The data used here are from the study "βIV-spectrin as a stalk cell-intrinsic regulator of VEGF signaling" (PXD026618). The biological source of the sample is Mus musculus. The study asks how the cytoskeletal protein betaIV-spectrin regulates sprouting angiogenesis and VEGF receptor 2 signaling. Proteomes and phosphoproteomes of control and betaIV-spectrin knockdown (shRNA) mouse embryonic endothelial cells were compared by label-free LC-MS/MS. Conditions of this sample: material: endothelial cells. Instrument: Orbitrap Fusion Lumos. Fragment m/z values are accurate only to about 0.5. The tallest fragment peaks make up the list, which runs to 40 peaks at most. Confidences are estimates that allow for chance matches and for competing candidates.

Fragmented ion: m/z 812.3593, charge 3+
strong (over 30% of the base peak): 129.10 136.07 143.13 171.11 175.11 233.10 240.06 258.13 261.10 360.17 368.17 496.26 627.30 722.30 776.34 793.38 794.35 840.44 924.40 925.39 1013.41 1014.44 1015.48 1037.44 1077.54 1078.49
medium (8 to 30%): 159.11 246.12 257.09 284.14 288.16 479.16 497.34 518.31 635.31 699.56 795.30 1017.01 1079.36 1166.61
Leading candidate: [-17.0265]-QQQQMEQEKQELMASMEEAR [0.99]
Mods: cyclisation to pyroglutamate on the N-terminus; Formula: C97H159N29O38S3; Monoisotopic mass: 2434.0563 Da; Bond coverage: 15 of 19; Organism: Mus musculus
Fragment matches:
y1: 175.11
b2: 240.06
y2: 246.12
b3: 368.17
b4-NH3: 479.16
b4: 496.26
y13^3+: 518.31
b5: 627.30
y5: 635.31
b11^2+: 699.56
y6: 722.30
y13^2+: 776.34
y7: 793.38
y7 13C: 794.35
y14^2+: 840.44
y8: 924.40
y8 13C: 925.39
b8: 1013.41
b8 13C: 1014.44
y9: 1037.44
y10: 1166.61